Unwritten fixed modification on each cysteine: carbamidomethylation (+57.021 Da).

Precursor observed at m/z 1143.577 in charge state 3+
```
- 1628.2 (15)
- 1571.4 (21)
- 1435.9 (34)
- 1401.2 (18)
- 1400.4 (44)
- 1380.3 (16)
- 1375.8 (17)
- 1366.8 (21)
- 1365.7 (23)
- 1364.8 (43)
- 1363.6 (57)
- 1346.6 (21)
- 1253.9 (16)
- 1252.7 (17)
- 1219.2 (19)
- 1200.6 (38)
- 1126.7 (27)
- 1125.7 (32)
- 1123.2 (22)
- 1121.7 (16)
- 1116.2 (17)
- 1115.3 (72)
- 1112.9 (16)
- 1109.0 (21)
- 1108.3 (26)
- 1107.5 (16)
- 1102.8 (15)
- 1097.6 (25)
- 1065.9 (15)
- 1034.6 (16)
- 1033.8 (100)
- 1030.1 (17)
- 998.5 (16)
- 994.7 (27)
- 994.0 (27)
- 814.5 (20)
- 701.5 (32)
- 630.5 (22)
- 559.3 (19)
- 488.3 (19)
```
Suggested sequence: MDSYSLFENIYPSADNQVSGIVALLAAAEALR
Match probability: 90%
Modified residues: none | Elemental formula: C152H238N38O50S | Calculated monoisotopic mass: 3427.6970 Da | Intensity explained: 53% | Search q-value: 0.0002
Peak identities:
```
- 1628.2 (15) "b31++"
- 1571.4 (21) "b30++"
- 1435.9 (34) "b27++"
- 1401.2 (18) "unknown"
- 1400.4 (44) "b26++"
- 1380.3 (16) "unknown"
- 1375.8 (17) "unknown"
- 1366.8 (21) "unknown"
- 1365.7 (23) "unknown"
- 1364.8 (43) "unknown"
- 1363.6 (57) "b11"
- 1346.6 (21) "b11-NH3"
- 1253.9 (16) "unknown"
- 1252.7 (17) "unknown"
- 1219.2 (19) "unknown"
- 1200.6 (38) "b10"
- 1126.7 (27) "unknown"
- 1125.7 (32) "unknown"
- 1123.2 (22) "unknown"
- 1121.7 (16) "unknown"
- 1116.2 (17) "unknown"
- 1115.3 (72) "y22++"
- 1112.9 (16) "unknown"
- 1109.0 (21) "unknown"
- 1108.3 (26) "unknown"
- 1107.5 (16) "unknown"
- 1102.8 (15) "unknown"
- 1097.6 (25) "y11"
- 1065.9 (15) "unknown"
- 1034.6 (16) "unknown"
- 1033.8 (100) "y21++"
- 1030.1 (17) "unknown"
- 998.5 (16) "y10"
- 994.7 (27) "unknown"
- 994.0 (27) "unknown"
- 814.5 (20) "y8"
- 701.5 (32) "y7"
- 630.5 (22) "y6"
- 559.3 (19) "y5"
- 488.3 (19) "y4"
```

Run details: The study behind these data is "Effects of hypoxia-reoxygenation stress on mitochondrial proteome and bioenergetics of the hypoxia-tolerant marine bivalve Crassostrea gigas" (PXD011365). The sample originates from Magallana gigas. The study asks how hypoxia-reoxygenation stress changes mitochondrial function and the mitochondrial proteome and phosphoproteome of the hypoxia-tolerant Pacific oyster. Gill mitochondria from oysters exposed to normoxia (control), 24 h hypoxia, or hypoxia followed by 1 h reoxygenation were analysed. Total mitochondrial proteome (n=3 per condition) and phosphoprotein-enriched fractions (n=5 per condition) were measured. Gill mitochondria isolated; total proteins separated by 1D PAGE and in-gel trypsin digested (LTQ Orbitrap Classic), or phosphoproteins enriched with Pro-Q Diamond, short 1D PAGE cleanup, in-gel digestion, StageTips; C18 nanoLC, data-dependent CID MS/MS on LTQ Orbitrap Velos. Conditions of this sample: material: gill mitochondria; extract: phosphoprotein-enriched mitochondrial proteins. The protease used was trypsin. Low-resolution MS/MS; allow 0.5 m/z on fragment masses.